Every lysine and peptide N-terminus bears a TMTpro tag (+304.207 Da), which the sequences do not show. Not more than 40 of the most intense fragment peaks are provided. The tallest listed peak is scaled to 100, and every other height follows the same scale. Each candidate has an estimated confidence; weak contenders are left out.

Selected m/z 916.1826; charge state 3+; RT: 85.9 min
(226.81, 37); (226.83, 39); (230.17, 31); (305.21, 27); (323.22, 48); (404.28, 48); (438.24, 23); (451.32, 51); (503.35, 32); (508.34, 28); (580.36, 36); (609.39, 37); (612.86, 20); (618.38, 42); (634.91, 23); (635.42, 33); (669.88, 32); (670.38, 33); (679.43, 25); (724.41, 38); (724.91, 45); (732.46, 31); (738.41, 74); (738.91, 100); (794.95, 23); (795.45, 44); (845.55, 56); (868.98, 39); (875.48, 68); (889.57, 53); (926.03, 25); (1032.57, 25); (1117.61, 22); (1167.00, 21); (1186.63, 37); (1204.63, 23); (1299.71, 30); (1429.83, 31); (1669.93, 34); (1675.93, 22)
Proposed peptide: VVDQELESIPTEVNPLVEK [confident, 99%]
Monoisotopic mass: 2745.5297 Da; Backbone bonds with an ion: 11 of 18; Protein's organism: Bdellovibrio bacteriovorus
Interpreted peaks: whole tag (305.21); b1 (404.28); y1 (451.32); b2 (503.35); y2 (580.36); b3 (618.38); y3 (679.43); b5 (875.48); y5 (889.57); b7 (1117.61); b8-18 (1186.63); b8 (1204.63); b9-18 (1299.71); y10 (1429.83)

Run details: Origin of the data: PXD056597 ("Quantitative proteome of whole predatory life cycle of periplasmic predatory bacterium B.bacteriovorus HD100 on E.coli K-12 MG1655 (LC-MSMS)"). The sample is from Bdellovibrio bacteriovorus HD100. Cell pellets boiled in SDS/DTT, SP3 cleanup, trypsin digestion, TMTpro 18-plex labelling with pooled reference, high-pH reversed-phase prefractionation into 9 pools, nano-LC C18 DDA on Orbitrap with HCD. Sample conditions: strain: HD100 and K-12 MG1655; material: cell pellet; genotype: wild type; medium: Ca/HEPES buffer. Proteolytic enzyme: trypsin. What were the spectra measured on? Orbitrap Fusion Lumos.